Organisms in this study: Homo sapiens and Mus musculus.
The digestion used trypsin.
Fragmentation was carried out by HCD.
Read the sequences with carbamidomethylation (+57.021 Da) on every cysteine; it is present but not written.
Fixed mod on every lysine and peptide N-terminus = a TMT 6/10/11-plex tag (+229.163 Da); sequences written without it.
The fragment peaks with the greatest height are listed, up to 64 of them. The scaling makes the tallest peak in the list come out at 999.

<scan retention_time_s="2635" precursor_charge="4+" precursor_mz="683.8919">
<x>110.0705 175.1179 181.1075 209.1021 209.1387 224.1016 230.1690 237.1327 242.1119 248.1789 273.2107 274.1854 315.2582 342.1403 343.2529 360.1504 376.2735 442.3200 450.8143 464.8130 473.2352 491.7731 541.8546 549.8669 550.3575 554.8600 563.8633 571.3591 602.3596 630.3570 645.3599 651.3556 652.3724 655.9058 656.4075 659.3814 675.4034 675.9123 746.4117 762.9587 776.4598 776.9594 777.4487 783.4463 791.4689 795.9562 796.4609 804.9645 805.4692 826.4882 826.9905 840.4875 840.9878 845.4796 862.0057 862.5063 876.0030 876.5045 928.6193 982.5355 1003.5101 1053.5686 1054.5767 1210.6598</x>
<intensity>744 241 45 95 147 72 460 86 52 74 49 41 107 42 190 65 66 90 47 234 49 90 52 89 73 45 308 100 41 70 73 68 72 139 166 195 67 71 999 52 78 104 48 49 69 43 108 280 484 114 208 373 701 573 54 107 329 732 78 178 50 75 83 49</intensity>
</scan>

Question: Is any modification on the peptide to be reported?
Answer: No, nothing to report.

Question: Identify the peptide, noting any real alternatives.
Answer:
#1 IVEKPTPSGPSGAAHVSGSQIVR (prob. 99%)

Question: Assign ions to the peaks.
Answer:
Imm-H: 110.0705
y1: 175.1179
int. AH-CO: 181.1075
int. AH: 209.1021
int. HV-CO: 209.1387
int. PSG-H2O: 224.1016
intact tag: 230.1690
int. HV: 237.1327
int. PSG: 242.1119
y2: 274.1854
a1: 315.2582
b1: 343.2529
int. SGSQ: 360.1504
b2: 442.3200
b4(2+): 464.8130
y9(2+): 491.7731
b6-H2O(2+): 554.8600
b6(2+): 563.8633
b3: 571.3591
y5: 602.3596
b8(2+): 655.9058
b8(2+) M+1: 656.4075
y6: 659.3814
b9-H2O(2+): 675.4034
y7: 746.4117
b11(2+): 776.4598
b11(2+) M+1: 776.9594
b12-H2O(2+): 795.9562
b12-NH3(2+): 796.4609
b12(2+): 804.9645
b12(2+) M+1: 805.4692
b13(2+): 840.4875
b13(2+) M+1: 840.9878
y8: 845.4796
b14(2+): 876.0030
b4: 928.6193
y9: 982.5355
y10: 1053.5686
y10 M+1: 1054.5767